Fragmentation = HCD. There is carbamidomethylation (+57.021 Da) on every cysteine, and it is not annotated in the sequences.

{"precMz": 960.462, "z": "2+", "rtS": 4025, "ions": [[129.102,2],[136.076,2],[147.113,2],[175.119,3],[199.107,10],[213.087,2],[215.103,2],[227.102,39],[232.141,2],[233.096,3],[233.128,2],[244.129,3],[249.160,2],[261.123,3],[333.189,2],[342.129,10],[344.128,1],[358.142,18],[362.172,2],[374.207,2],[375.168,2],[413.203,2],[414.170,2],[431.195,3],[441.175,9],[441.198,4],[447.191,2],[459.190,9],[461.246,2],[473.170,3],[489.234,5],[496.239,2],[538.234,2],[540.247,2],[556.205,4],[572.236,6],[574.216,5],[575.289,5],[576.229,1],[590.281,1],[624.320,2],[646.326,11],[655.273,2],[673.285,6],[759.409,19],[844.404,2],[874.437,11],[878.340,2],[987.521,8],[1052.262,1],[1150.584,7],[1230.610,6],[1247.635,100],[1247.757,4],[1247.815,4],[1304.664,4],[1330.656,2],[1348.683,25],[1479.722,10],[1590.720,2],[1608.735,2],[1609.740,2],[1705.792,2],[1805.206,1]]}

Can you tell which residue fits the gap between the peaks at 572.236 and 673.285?
The residue matching the gap of 101.049 is threonine (T), residue mass 101.048.

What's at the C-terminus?
Arginine (R).

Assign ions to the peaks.
y1 +R at 175.119; y2 +G at 232.141; y3 +T at 333.189; y4 +Q at 461.246; y5 +N at 575.289; y6 +A at 646.326; y7 +I at 759.409; y8 +D at 874.437; y9 +L at 987.521; y10 +Y at 1150.584; y11 +P at 1247.635; y11 2+ at 624.320; y12 +T at 1348.683; y13 +M at 1479.722; b2 +VD at 215.103; b4 +PE at 441.198; b5 +M at 572.236; b6 +T at 673.285; y11-NH3 at 1230.610; y15-H2O 2+ at 844.404; b6-H2O at 655.273; a4 at 413.203; internal TP at 199.107; internal DP at 213.087; internal PE at 227.102; internal MT at 233.096; internal PY-CO at 233.128; internal PY at 261.123; internal DPE at 342.129; internal PEM at 358.142; internal TPY at 362.172; internal PYL at 374.207; internal PEMT at 459.190; internal DPEM at 473.170; internal PYLD at 489.234; imm(Y) at 136.076

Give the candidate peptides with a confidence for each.
VDPEMTPYLDIANQTGR
ID confidence: confident
Next best: none in contention

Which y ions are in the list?
y1, y2, y3, y4, y5, y6, y7, y8, y9, y10, y11, y12 and y13.

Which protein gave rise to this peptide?
NEDD8 ultimate buster 1 (NUB1, Q9Y5A7), residues 205 to 221.

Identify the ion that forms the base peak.
mz=1247.635; ion=y11; description=the last 11 residues (PYLDIANQTGR), charge 1+

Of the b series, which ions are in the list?
b2, b4, b5 and b6.